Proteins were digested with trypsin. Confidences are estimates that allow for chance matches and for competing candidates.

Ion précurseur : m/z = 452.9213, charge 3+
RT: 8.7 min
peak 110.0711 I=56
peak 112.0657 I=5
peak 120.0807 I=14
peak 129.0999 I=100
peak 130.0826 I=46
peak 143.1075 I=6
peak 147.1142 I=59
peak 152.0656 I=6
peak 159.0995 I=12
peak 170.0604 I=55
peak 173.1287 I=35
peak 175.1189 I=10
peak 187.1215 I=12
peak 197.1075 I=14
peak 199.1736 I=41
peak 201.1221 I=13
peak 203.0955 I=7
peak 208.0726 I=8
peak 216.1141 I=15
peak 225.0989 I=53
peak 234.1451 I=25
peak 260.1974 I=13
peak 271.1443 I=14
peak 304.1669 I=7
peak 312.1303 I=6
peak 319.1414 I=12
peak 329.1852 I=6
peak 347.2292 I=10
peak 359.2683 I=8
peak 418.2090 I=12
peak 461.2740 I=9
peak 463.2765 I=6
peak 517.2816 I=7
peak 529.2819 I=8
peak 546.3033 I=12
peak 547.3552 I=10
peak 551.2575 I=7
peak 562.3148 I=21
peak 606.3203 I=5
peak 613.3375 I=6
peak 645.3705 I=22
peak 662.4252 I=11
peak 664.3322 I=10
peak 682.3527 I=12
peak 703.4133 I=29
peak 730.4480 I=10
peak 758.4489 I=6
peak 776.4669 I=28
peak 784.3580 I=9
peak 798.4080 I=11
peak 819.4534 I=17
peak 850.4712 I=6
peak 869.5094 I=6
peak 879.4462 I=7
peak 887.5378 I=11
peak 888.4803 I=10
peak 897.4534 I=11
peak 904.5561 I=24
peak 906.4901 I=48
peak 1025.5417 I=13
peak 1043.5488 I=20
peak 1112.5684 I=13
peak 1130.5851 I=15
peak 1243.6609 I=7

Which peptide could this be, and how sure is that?
1. LISHSGSLTNLSK - almost certain

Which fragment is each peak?
147.1142: y1
110.0711: imm H
906.4901: y9
234.1451: y2
562.3148: y5
1043.5488: y10
819.4534: y8
1130.5851: y11
1025.5417: y10-H2O
1112.5684: y11-H2O
682.3527: b7
888.4803: y9-H2O
664.3322: b7-H2O
347.2292: y3
461.2740: y4
1243.6609: y12
613.3375: y12-H2O^2+
312.1303: int(SHS)
329.1852: int(LTN)

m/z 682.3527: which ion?
The ion b7 accounts for m/z 682.3527: the first 7 residues (LISHSGS), charge 1+.